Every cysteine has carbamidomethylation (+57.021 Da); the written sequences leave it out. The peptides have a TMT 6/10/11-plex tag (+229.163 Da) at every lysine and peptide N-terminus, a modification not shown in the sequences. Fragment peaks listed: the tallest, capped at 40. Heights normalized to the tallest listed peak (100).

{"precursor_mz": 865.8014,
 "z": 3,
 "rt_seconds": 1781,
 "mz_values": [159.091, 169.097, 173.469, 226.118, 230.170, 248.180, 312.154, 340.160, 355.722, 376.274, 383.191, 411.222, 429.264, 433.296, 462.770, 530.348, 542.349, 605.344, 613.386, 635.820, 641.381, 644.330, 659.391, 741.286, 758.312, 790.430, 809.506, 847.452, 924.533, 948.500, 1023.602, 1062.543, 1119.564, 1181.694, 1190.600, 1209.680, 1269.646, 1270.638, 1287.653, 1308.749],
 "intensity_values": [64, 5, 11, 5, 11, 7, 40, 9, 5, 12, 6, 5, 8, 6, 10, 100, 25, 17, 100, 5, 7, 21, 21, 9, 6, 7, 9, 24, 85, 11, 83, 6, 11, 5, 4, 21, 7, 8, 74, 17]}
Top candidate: AGAIAPVDVWVPAGNTGMEPGK
Confidence in the match: very strong
Mods: only the fixed ones; Elemental formula: C111[13C]8H189N27[15N]2O33S; Calculated monoisotopic mass: 2594.3932 Da; Backbone bonds with an ion: 18 of 21; From protein: 60S acidic ribosomal protein P0 (CTHT_0067070, G0SGP3); Position in protein: 111-132; Species: Chaetomium thermophilum
Explained peaks: immonium W (159.091) | int. AP (169.097) | int. PAG (226.118) | intact tag (230.170) | int. PVD (312.154) | int. PAGN (340.160) | y1 (376.274) | int. APVD (383.191) | int. PVDV (411.222) | b3 (429.264) | y2 (433.296) | y3 (530.348) | b4 (542.349) | b5 (613.386) | y11-NH3^2+ (635.820) | y4-H2O (641.381) | y11^2+ (644.330) | y4 (659.391) | y5 (790.430) | b7 (809.506) | y6 (847.452) | b8 (924.533) | y7 (948.500) | b9 (1023.602) | y8 (1062.543) | y9 (1119.564) | y10 (1190.600) | b10 (1209.680) | y11-H2O (1269.646) | y11-NH3 (1270.638) | y11 (1287.653) | b11 (1308.749)

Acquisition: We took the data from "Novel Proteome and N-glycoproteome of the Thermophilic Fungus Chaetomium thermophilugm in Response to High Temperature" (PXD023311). This one is from Thermochaetoides thermophila. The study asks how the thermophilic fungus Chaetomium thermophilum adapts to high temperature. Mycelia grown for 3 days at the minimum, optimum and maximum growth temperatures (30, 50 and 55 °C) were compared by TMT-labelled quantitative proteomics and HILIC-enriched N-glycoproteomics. Recorded for this sample: strain: CGMCC 3.17990; material: mycelium; medium: CCM medium; time: 3 days growth; temperature: 30, 50 and 55 °C mixed in one TMT set; fraction: 8. Enzymatic digestion was performed using trypsin. Instrument: Q Exactive Plus (fragmentation by HCD).